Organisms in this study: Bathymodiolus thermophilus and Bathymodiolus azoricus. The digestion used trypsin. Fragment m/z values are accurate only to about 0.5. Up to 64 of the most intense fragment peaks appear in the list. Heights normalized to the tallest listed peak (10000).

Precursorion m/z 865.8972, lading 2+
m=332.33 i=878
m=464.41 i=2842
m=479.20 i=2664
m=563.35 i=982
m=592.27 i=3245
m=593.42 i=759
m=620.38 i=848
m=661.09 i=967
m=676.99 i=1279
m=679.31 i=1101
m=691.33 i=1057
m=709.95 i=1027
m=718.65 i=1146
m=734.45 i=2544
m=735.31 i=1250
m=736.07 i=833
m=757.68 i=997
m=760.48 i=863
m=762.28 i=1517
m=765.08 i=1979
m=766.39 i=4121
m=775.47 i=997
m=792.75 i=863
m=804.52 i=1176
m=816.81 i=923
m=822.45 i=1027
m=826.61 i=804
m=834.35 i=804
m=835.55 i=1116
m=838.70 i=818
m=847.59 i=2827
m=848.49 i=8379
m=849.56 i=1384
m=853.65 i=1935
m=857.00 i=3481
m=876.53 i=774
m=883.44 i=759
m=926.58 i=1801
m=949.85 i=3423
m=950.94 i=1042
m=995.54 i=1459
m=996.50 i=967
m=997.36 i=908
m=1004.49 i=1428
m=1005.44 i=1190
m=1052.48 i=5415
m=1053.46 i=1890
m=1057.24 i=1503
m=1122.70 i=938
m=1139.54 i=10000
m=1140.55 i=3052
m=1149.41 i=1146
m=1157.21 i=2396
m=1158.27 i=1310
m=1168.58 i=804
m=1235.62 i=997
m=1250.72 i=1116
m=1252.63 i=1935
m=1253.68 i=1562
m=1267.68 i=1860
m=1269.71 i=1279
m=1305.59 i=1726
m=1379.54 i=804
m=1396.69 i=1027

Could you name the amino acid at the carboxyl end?
It is lysine (K).

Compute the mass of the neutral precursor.
1729.780 Da, obtained as 2 × (m/z − 1.00728).

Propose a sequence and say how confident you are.
DSFEISGFNNGVETSK
P(correct): 99%

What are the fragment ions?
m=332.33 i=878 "?"
m=464.41 i=2842 "y4+"
m=479.20 i=2664 "b4+"
m=563.35 i=982 "y5+"
m=592.27 i=3245 "b5+"
m=593.42 i=759 "b5+ M+1"
m=620.38 i=848 "y6+"
m=661.09 i=967 "?"
m=676.99 i=1279 "?"
m=679.31 i=1101 "b6+"
m=691.33 i=1057 "y13++"
m=709.95 i=1027 "?"
m=718.65 i=1146 "?"
m=734.45 i=2544 "y7+"
m=735.31 i=1250 "y7+ M+1"
m=736.07 i=833 "?"
m=757.68 i=997 "?"
m=760.48 i=863 "?"
m=762.28 i=1517 "?"
m=765.08 i=1979 "y14++"
m=766.39 i=4121 "?"
m=775.47 i=997 "?"
m=792.75 i=863 "?"
m=804.52 i=1176 "?"
m=816.81 i=923 "?"
m=822.45 i=1027 "?"
m=826.61 i=804 "?"
m=834.35 i=804 "?"
m=835.55 i=1116 "?"
m=838.70 i=818 "?"
m=847.59 i=2827 "?"
m=848.49 i=8379 "y8+"
m=849.56 i=1384 "y8+ M+1"
m=853.65 i=1935 "?"
m=857.00 i=3481 "parent-H2O++"
m=876.53 i=774 "?"
m=883.44 i=759 "b8+"
m=926.58 i=1801 "?"
m=949.85 i=3423 "?"
m=950.94 i=1042 "?"
m=995.54 i=1459 "y9+"
m=996.50 i=967 "y9+ M+1"
m=997.36 i=908 "?"
m=1004.49 i=1428 "?"
m=1005.44 i=1190 "?"
m=1052.48 i=5415 "y10+"
m=1053.46 i=1890 "y10+ M+1"
m=1057.24 i=1503 "?"
m=1122.70 i=938 "?"
m=1139.54 i=10000 "y11+"
m=1140.55 i=3052 "y11+ M+1"
m=1149.41 i=1146 "?"
m=1157.21 i=2396 "?"
m=1158.27 i=1310 "?"
m=1168.58 i=804 "b11+"
m=1235.62 i=997 "y12-NH3+"
m=1250.72 i=1116 "?"
m=1252.63 i=1935 "y12+"
m=1253.68 i=1562 "y12+ M+1"
m=1267.68 i=1860 "b12+"
m=1269.71 i=1279 "?"
m=1305.59 i=1726 "?"
m=1379.54 i=804 "b13-NH3+"
m=1396.69 i=1027 "b13+"

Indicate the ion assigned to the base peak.
m/z 1139.54 is due to y11+, that is, the last 11 residues (SGFNNGVETSK), charge 1+.

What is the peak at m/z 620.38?
The identity of the m/z 620.38 peak is y6+: the last 6 residues (GVETSK), charge 1+.